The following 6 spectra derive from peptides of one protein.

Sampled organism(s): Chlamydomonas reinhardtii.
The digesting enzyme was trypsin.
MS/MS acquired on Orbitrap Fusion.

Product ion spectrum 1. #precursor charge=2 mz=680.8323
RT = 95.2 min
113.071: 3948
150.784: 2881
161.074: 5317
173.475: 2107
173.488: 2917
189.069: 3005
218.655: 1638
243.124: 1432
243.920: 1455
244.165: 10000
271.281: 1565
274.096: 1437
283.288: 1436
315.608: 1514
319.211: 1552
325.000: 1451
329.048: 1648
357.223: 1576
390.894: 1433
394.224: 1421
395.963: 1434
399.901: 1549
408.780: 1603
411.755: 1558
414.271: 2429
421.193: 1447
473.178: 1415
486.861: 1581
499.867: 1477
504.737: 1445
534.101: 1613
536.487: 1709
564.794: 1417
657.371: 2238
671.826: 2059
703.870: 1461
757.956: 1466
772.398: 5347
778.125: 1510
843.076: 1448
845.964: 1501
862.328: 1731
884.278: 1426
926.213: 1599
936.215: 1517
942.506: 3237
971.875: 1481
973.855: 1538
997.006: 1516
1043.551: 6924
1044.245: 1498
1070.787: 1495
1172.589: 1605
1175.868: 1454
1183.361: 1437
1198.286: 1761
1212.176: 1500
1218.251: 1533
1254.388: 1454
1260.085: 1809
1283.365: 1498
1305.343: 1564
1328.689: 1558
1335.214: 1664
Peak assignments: 244.165 is y2 | 1043.551 is y10 | 772.398 is y7 | 161.074 is a2 | 942.506 is y9 | 189.069 is b2 | 414.271 is y4 | 657.371 is y6 | 671.826 is prec-H2O++ | 1172.589 is y11
Possible peptides:
- GMETGLDGWGLPK (confidence 99%)

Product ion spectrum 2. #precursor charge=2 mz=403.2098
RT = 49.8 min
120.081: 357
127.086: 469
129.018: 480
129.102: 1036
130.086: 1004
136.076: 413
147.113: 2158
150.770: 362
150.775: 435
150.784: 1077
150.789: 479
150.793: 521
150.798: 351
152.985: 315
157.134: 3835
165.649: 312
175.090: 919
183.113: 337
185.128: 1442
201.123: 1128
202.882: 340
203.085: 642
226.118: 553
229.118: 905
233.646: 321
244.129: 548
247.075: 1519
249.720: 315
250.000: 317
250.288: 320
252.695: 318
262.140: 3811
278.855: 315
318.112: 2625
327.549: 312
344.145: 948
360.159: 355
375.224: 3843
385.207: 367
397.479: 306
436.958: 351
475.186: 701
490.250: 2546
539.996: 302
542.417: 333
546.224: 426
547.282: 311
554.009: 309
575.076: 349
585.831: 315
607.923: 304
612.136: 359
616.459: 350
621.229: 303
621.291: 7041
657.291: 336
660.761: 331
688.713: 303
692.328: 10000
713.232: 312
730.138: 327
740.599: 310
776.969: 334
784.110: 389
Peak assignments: 692.328 is y6 | 621.291 is y5 | 375.224 is y3 | 157.134 is a2 | 262.140 is y2 | 318.112 is AMD internal | 490.250 is y4 | 147.113 is y1 | 247.075 is MD internal | 185.128 is b2 | 201.123 is DL-CO internal | 129.102 is y1-H2O | 130.086 is y1-NH3 | 344.145 is DLD internal | 175.090 is AM-CO internal | 229.118 is DL internal | 475.186 is MDLD internal | 203.085 is AM internal | 244.129 is y2-H2O | 360.159 is MDL internal
Possible peptides:
- IAMDLDK (confidence 99%)

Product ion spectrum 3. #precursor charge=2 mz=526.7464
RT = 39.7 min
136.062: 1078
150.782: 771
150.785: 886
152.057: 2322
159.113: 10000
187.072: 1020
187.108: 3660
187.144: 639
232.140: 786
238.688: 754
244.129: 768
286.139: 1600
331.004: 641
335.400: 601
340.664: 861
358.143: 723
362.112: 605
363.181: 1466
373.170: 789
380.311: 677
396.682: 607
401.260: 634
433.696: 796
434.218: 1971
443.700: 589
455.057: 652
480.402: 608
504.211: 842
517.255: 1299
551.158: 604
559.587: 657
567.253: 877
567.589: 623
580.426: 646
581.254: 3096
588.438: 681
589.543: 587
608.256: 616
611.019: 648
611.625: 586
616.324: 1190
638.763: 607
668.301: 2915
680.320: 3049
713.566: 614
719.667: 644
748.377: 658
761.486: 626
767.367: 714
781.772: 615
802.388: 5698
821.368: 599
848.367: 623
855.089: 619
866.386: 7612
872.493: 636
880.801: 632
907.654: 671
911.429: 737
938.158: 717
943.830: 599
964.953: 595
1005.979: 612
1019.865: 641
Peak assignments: 159.113 is a2 | 866.386 is y8 | 802.388 is y8-CH4SO | 187.108 is b2 | 581.254 is y5 | 680.320 is y6 | 434.218 is y4 | 286.139 is VGE internal | 363.181 is y3 | 517.255 is y5-CH4SO | 616.324 is y6-CH4SO | 187.072 is GE internal | 340.664 is y6++ | 433.696 is y8++ | 373.170 is b4 | 232.140 is y2 | 244.129 is b3 | 848.367 is y8-H2O
Possible peptides:
- SVGEVM[+15.9949]AMGR (confidence 99%)

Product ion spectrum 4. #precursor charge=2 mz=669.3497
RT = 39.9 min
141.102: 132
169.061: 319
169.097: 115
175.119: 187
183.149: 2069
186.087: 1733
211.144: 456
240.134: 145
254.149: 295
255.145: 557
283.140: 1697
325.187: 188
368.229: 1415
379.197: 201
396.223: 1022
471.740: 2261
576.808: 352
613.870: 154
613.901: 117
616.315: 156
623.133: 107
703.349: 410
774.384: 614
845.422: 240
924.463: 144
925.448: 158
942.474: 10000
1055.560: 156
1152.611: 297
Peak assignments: 942.474 is y10 | 471.740 is y10++ | 183.149 is PI-CO internal | 186.087 is b2 | 283.140 is b3 | 368.229 is a4 | 396.223 is b4 | 774.384 is y8 | 255.145 is a3 | 211.144 is PI internal | 703.349 is y7 | 576.808 is y12++ | 169.061 is b2-NH3 | 1152.611 is y12 | 845.422 is y9 | 379.197 is b4-NH3 | 325.187 is NPI internal | 175.119 is y1 | 925.448 is y10-NH3 | 616.315 is y6 | 1055.560 is y11 | 240.134 is PAA internal | 924.463 is y10-H2O | 141.102 is PA-CO internal | 169.097 is PA internal
Possible peptides:
- ANPIPAASGNGNVR (confidence 99%)

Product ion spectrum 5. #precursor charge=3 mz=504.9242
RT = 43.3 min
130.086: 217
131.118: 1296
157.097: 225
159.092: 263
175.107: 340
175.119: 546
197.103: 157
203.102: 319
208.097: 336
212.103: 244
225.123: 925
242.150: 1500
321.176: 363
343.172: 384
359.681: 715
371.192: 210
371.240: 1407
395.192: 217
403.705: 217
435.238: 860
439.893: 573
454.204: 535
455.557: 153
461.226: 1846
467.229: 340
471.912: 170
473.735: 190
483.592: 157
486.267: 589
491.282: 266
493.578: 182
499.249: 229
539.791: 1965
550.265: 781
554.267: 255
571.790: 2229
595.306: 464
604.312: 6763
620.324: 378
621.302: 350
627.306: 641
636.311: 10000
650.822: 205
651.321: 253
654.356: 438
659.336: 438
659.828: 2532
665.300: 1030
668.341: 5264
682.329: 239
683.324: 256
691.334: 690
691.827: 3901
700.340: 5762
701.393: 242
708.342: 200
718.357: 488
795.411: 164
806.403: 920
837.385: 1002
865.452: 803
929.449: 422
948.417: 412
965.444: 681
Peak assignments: 636.311 is y11++ | 604.312 is y11-CH4SO++ | 700.340 is y12++ | 668.341 is y12-CH4SO++ | 691.827 is y12-NH3++ | 571.790 is y10++ | 539.791 is y10-CH4SO++ | 242.150 is b2 | 371.240 is y3-CH4SO | 225.123 is b2-NH3 | 435.238 is y3 | 865.452 is y8-CH4SO | 550.265 is y4 | 359.681 is y6++ | 691.334 is y12-H2O++ | 627.306 is y11-H2O++ | 486.267 is y4-CH4SO | 175.119 is y1 | 718.357 is y6 | 654.356 is y6-CH4SO | 929.449 is y8 | 343.172 is EGR internal | 621.302 is y5 | 467.229 is y12+++ | 212.103 is PN internal | 499.249 is prec-NH3+++ | 371.192 is b3 | 795.411 is b7 | 483.592 is prec-CH4SO+++
Possible peptides:
- IQEGRPNPADLM[+15.9949]R (confidence 99%)

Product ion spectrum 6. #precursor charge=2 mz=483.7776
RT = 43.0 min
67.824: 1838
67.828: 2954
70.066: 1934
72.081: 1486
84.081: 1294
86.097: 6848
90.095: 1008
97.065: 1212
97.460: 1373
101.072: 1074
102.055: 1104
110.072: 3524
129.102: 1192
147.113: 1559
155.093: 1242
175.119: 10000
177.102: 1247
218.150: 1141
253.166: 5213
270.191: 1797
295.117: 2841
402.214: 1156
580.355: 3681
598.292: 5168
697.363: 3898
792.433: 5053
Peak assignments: 175.119 is y1 | 86.097 is L/I immonium | 253.166 is b2-NH3 | 598.292 is y5 | 792.433 is b7 | 697.363 is y6 | 580.355 is b5 | 70.066 is P immonium | 270.191 is b2 | 72.081 is V immonium
Possible peptides:
- LRVPNPDR (confidence 98%)

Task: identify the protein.
Carbamoyl phosphate synthase arginine-specific large chain, chloroplastic (CHLRE_08g358580v5, A0A2K3DGA4).

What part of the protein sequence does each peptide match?
SVGEVMAMGR (460-469), GMETGLDGWGLPK (481-493), LRVPNPDR (507-514), IAMDLDK (728-734), ANPIPAASGNGNVR (738-751), IQEGRPNPADLMR (1086-1098).

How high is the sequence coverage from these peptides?
65 of 1177 residues, which is 6%.